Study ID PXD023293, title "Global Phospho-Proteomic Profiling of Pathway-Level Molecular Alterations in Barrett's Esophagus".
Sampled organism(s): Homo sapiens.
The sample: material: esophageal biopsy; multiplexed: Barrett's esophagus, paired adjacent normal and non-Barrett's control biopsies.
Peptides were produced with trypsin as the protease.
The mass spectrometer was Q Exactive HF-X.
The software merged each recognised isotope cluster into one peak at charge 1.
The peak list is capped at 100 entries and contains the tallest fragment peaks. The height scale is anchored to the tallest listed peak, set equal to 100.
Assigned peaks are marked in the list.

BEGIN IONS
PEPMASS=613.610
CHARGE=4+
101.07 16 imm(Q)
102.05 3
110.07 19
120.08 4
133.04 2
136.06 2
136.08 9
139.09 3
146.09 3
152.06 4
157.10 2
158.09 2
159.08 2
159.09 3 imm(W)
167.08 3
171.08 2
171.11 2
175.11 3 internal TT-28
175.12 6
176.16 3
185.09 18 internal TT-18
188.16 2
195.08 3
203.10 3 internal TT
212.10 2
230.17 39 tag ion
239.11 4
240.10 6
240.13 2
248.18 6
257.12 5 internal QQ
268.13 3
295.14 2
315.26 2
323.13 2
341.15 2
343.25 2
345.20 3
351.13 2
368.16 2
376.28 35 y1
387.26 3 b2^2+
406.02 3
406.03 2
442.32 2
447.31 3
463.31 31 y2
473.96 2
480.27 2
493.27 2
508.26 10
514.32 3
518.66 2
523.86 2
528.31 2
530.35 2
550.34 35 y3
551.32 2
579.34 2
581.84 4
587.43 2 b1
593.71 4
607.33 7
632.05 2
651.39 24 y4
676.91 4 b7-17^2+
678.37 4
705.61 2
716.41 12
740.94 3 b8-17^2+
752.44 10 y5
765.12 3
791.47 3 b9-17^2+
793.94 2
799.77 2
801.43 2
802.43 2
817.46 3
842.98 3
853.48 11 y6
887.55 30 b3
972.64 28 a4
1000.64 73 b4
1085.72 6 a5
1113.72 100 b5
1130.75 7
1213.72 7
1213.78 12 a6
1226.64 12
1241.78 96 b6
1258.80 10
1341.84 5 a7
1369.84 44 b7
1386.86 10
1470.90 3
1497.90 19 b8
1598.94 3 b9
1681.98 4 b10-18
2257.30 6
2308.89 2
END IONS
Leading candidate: [TMT6plex]-K[TMT6plex]WNLLQQQTTTTSSK[TMT6plex] [almost certain]
Elemental formula: C100[13C]12H186N25[15N]3O32; Bonds covered: 14 of 14; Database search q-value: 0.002; Order not fixed by the main ion series: none